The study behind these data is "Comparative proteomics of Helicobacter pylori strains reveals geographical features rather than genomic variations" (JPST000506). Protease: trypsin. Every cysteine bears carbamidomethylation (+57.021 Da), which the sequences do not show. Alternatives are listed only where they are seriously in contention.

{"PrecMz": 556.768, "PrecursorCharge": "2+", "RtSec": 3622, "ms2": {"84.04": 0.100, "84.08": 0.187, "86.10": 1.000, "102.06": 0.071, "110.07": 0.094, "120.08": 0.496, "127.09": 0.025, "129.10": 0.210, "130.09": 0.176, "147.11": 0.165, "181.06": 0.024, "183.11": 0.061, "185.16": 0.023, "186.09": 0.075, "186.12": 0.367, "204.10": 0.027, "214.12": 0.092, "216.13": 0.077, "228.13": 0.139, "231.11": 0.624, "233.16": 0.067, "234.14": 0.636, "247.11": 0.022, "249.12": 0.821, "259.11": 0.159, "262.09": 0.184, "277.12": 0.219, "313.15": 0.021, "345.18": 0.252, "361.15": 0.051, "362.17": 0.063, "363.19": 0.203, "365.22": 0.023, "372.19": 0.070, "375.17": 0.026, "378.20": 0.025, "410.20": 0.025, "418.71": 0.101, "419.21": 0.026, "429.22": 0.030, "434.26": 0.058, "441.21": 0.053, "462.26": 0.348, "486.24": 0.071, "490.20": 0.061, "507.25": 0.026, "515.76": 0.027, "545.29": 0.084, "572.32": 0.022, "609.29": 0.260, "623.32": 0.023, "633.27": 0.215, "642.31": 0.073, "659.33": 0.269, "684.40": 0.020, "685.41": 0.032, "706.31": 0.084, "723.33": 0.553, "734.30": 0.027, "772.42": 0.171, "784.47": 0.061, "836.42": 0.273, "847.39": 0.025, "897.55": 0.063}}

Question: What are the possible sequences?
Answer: EFLNM(+15.99)VESK, 0.99

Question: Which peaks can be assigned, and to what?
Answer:
y1	147.11
y2	234.14
y3	363.19
y4	462.26
y5	609.29
y6	723.33
y6^2+	362.17
y7	836.42
y7^2+	418.71
b2	277.12
y1-H2O	129.10
y1-NH3	130.09
y2-H2O	216.13
y3-H2O	345.18
y5-CH4SO	545.29
y6-CH4SO	659.33
y6-NH3	706.31
y7-CH4SO	772.42
y7-NH3^2+	410.20
b2-H2O	259.11
b3-H2O	372.19
b4-H2O	486.24
b5-H2O	633.27
a1	102.06
a2	249.12
internal LN	228.13
internal M(+15.99)V	247.11
internal NM(+15.99)	262.09
internal NM(+15.99)V	361.15
internal LNM(+15.99)	375.17
internal NM(+15.99)VE	490.20
immonium E-H2O	84.04
immonium K-NH3	84.08
immonium L/I	86.10
immonium F	120.08

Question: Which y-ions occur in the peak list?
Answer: y1, y2, y3, y4, y5, y6 and y7.

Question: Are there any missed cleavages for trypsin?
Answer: None.

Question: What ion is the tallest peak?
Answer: The peak at m/z 86.10 is the ion immonium L/I, which here means the immonium ion of leucine or isoleucine.

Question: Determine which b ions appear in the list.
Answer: b2.